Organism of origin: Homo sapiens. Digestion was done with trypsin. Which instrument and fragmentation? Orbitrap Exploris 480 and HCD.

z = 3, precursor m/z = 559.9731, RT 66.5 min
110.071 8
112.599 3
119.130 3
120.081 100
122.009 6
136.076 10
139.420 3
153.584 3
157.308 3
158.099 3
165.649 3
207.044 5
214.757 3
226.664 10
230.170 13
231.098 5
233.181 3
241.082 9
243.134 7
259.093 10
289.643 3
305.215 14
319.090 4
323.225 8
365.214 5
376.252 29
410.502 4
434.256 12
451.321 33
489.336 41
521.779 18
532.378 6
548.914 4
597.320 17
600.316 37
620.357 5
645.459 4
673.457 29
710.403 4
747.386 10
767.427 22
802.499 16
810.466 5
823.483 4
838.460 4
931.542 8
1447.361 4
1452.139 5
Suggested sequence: (tmtpro)-ALAIEEFC(mmts)K(tmtpro) [99%]
Modifications: a TMTpro tag on the N-terminus, methylthio (MMTS) blocking on C8 and a TMTpro tag on K9 | Formula: C63[13C]14H126N12[15N]4O20S2 | Monoisotopic mass: 1676.9127 Da | Precursor error: -9.1 ppm | Intensity explained: 63% | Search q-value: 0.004 | Source protein: Palmitoyl-protein thioesterase ABHD10, mitochondrial (ABHD10, Q9NUJ1) | Position in protein: 93-101 | Protein's organism: Homo sapiens
Labelled peaks:
- immonium F, 120.08
- EE-CO internal, 231.10
- EE-H2O internal, 241.08
- IE internal, 243.13
- EE internal, 259.09
- cleaved tag, 305.22
- b1, 376.25
- y1, 451.32
- b2, 489.34
- a3, 532.38
- y2, 600.32
- a4, 645.46
- b4, 673.46
- y3, 747.39
- b5, 802.50
- b6, 931.54